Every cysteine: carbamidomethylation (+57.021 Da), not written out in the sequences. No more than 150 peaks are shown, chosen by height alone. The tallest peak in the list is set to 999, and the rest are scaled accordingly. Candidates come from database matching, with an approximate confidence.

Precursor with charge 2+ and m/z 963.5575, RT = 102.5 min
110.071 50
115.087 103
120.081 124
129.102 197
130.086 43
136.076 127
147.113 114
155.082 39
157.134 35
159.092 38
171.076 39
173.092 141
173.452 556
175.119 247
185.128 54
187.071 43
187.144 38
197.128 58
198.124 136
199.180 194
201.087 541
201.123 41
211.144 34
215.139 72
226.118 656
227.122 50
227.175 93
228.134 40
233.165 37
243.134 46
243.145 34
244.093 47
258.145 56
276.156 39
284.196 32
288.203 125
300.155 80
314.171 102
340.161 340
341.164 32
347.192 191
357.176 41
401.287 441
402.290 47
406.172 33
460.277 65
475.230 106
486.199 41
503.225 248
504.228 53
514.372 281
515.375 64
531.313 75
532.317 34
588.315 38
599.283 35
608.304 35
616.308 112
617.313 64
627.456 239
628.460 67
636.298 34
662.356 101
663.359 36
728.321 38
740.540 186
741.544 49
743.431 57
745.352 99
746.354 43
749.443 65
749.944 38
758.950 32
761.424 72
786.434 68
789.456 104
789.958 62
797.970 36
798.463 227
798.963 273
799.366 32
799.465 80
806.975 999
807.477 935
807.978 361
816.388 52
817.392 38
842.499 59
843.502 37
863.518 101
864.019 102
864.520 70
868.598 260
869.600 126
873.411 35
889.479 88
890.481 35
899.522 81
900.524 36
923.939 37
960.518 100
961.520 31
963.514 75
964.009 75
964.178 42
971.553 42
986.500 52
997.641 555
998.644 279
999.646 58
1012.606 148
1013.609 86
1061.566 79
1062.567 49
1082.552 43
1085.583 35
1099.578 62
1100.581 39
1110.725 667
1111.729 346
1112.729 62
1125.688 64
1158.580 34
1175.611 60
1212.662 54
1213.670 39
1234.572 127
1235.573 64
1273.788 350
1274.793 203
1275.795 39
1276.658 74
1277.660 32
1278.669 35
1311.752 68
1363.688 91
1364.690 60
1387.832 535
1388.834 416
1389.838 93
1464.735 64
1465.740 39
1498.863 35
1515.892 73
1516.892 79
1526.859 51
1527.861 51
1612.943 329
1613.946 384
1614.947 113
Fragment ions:
mz,ion
175.119,y1
288.203,y2
401.287,y3
514.372,y4
627.456,y5
740.540,y6
868.598,y7
997.641,y8
1110.725,y9
1273.788,y10
1387.832,y11
1515.892,y12
1612.943,y13
806.975,y13²⁺
863.518,y14²⁺
201.087,b2
314.171,b3
816.388,b7
1498.863,y12-NH3
749.443,y12-H2O²⁺
797.970,y13-H2O²⁺
798.463,y13-NH3²⁺
636.298,b6-NH3
799.366,b7-NH3
173.092,a2
198.124,int. PQ-CO
199.180,int. LL-CO
211.144,int. IP
215.139,int. EI-CO
226.118,int. PQ
227.175,int. LL
243.134,int. EI
340.161,int. PQN
406.172,int. QNY
503.225,int. PQNY
616.308,int. PQNYL
745.352,int. PQNYLE
136.076,imm Y
227.122,int. PQ M+1
341.164,int. PQN M+1
402.290,y3 M+1
504.228,int. PQNY M+1
515.375,y4 M+1
617.313,int. PQNYL M+1
628.460,y5 M+1
741.544,y6 M+1
746.354,int. PQNYLE M+1
749.944,y12-H2O²⁺ M+1
798.963,y13-NH3²⁺ M+1
799.465,y13-NH3²⁺ M+2
807.477,y13²⁺ M+1
807.978,y13²⁺ M+2
817.392,b7 M+1
864.019,y14²⁺ M+1
864.520,y14²⁺ M+2
869.600,y7 M+1
998.644,y8 M+1
999.646,y8 M+2
1111.729,y9 M+1
1112.729,y9 M+2
1274.793,y10 M+1
1275.795,y10 M+2
1388.834,y11 M+1
1389.838,y11 M+2
1516.892,y12 M+1
1613.946,y13 M+1
1614.947,y13 M+2
Candidate sequences:
- AEIPQNYLEQLLILLR, 0.99
Monoisotopic mass: 1925.0986 Da
Precursor error: +1.0 ppm
Taxon: Sulfurospirillum multivorans
Measured neutral mass: 1925.100 Da
Residues the ladder does not order: A1-E2

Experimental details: Species in the dataset: Sulfurospirillum multivorans and Sulfurospirillum cavolei NBRC 109482. Proteolysis was carried out with trypsin. MS2 spectra: HCD, acquired on Orbitrap Fusion.